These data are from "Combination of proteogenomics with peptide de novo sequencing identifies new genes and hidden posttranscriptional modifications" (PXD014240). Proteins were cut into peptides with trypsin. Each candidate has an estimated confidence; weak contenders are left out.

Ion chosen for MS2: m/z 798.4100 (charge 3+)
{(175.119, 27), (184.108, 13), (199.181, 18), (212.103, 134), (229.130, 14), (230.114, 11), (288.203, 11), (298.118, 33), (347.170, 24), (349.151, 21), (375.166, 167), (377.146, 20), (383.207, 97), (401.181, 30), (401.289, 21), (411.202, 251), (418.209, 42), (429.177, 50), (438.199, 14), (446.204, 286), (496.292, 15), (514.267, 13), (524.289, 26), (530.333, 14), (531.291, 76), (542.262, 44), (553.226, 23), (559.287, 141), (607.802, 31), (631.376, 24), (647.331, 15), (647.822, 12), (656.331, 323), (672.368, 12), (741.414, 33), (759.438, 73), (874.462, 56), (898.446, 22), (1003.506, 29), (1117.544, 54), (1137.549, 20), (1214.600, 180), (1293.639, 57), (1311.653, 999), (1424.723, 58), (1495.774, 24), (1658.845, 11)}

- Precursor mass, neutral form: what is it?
  2392.208 Da. Working: subtract the proton mass 1.00728 from the m/z, then multiply by 3.

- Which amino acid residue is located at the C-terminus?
  Arginine [R].

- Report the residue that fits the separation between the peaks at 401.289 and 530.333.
  The spacing of 129.044 matches glutamate (E), whose residue mass is 129.043.

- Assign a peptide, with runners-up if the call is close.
  (-17.03)-QWIIPNYALPPNEDQTEILR (0.99)

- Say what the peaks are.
  175.119  y1
288.203  y2
401.289  y3
530.333  y4
631.376  y5
759.438  y6
874.462  y7
1003.506  y8
1117.544  y9
1214.600  y10
607.802  y10^2
1311.653  y11
656.331  y11^2
1495.774  y13
1658.845  y14
298.118  b2
411.202  b3
524.289  b4
898.446  b7
1293.639  y11-18
647.331  y11-18^2
647.822  y11-17^2
383.207  a3
496.292  a4
184.108  int(PN-28)
212.103  int(PN)
230.114  int(QT)
349.151  int(NYA)
375.166  int(PNY)
438.199  int(PPNE)
446.204  int(PNYA)
553.226  int(PPNED)
559.287  int(PNYAL)

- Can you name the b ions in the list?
  b2, b3, b4 and b7.

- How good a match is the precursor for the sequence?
  Calculated m/z 798.4094 implies an error of +0.8 ppm.

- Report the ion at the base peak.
  For m/z 1311.653, the assignment is y11: the last 11 residues (PPNEDQTEILR), charge 1+.